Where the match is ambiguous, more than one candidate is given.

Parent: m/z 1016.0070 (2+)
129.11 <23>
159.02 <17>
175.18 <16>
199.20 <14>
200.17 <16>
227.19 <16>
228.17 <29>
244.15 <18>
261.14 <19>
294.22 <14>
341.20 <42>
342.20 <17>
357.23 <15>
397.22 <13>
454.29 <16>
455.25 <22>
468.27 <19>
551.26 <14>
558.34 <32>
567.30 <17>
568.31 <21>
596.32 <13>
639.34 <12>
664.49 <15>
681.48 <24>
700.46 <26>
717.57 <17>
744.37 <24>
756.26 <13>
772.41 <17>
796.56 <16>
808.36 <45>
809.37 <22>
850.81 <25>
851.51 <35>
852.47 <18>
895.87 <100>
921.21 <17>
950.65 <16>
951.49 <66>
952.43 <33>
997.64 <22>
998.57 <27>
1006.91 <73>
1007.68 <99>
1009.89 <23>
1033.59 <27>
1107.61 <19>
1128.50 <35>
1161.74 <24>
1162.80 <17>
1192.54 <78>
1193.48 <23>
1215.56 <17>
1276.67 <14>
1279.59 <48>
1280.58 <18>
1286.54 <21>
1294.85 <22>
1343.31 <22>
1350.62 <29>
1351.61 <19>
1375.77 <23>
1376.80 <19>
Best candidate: IINLNLASPASEPENSSM[+15.9949]K
Reliability: 99%
Lower-ranked matches: n/a
PTMs: oxidation on M18; Calculated mass: 2029.9990 Da; Error: +0.2 ppm; Cleavages seen: 10 of 18; Neutral mass: 2029.999 Da; Stretches of unproven order: P9-E12, P13-N15, M18-K19
Labelled peaks:
129.11 <23> "y1-H2O"
159.02 <17> "n/a"
175.18 <16> "n/a"
199.20 <14> "a2"
200.17 <16> "n/a"
227.19 <16> "b2"
228.17 <29> "n/a"
244.15 <18> "n/a"
261.14 <19> "n/a"
294.22 <14> "y2"
341.20 <42> "b3"
342.20 <17> "n/a"
357.23 <15> "n/a"
397.22 <13> "n/a"
454.29 <16> "b4"
455.25 <22> "n/a"
468.27 <19> "y4"
551.26 <14> "b5-NH3"
558.34 <32> "n/a"
567.30 <17> "n/a"
568.31 <21> "b5"
596.32 <13> "n/a"
639.34 <12> "n/a"
664.49 <15> "b6-NH3"
681.48 <24> "b6"
700.46 <26> "n/a"
717.57 <17> "n/a"
744.37 <24> "n/a"
756.26 <13> "n/a"
772.41 <17> "n/a"
796.56 <16> "n/a"
808.36 <45> "y7"
809.37 <22> "y7 isotope"
850.81 <25> "n/a"
851.51 <35> "n/a"
852.47 <18> "n/a"
895.87 <100> "n/a"
921.21 <17> "n/a"
950.65 <16> "n/a"
951.49 <66> "n/a"
952.43 <33> "n/a"
997.64 <22> "n/a"
998.57 <27> "n/a"
1006.91 <73> "precursor-H2O^2"
1007.68 <99> "n/a"
1009.89 <23> "n/a"
1033.59 <27> "n/a"
1107.61 <19> "n/a"
1128.50 <35> "n/a"
1161.74 <24> "n/a"
1162.80 <17> "n/a"
1192.54 <78> "y11"
1193.48 <23> "y11 isotope"
1215.56 <17> "n/a"
1276.67 <14> "n/a"
1279.59 <48> "y12"
1280.58 <18> "y12 isotope"
1286.54 <21> "n/a"
1294.85 <22> "n/a"
1343.31 <22> "n/a"
1350.62 <29> "y13"
1351.61 <19> "y13 isotope"
1375.77 <23> "n/a"
1376.80 <19> "n/a"

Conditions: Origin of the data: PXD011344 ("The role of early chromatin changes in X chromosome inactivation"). This one is from Mus musculus. Sample details: strain: TX1072 female embryonic stem cell line or derived clone; material: embryonic stem cell nuclear extract; extract: anti-FLAG immunoprecipitation, on-bead digest. The enzyme used for digestion was trypsin. Peptides were fragmented with HCD and the spectra were recorded on Orbitrap Fusion. Fragments were measured at unit resolution, so match them within 0.5 m/z.